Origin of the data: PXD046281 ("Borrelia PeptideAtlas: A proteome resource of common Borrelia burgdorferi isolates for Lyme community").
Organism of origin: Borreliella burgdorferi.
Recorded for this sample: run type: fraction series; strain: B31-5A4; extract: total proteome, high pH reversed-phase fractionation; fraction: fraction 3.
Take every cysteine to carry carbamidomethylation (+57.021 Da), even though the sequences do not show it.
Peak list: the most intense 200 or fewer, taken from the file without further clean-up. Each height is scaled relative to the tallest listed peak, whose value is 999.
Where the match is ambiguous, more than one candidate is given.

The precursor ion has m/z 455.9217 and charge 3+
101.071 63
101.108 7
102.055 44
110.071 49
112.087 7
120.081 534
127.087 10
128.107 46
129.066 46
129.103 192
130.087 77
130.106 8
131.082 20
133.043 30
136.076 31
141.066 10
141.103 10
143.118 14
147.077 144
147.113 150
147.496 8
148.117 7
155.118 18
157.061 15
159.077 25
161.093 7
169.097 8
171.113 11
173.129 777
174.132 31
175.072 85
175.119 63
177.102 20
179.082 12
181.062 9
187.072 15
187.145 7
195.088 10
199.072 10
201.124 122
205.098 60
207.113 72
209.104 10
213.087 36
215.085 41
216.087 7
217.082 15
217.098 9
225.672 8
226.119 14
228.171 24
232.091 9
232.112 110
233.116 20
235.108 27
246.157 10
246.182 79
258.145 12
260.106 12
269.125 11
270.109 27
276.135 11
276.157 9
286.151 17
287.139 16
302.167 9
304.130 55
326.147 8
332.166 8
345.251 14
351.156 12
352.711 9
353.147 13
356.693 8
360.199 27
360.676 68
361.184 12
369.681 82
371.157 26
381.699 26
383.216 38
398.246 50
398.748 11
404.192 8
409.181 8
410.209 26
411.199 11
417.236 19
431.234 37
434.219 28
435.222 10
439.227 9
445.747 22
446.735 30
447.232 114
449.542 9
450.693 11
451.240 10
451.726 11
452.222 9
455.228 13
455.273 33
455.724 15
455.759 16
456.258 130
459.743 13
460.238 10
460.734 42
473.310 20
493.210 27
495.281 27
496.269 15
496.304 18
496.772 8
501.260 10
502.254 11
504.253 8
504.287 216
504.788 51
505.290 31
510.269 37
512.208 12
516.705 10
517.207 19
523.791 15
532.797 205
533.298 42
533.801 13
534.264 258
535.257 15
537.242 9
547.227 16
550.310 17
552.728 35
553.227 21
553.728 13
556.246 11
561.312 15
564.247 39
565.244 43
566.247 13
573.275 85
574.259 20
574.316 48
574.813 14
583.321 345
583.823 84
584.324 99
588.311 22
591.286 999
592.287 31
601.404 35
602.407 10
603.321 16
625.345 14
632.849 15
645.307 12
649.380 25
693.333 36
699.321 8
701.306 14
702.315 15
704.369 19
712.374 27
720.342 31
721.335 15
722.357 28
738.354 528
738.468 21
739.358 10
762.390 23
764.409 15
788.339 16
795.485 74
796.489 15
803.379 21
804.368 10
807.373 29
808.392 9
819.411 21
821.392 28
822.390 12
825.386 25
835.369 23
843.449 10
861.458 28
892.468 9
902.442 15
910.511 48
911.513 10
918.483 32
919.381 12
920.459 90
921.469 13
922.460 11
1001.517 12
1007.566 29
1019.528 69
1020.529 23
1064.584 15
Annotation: none
Proposed sequence: unassigned
Observed mass: 1364.743 Da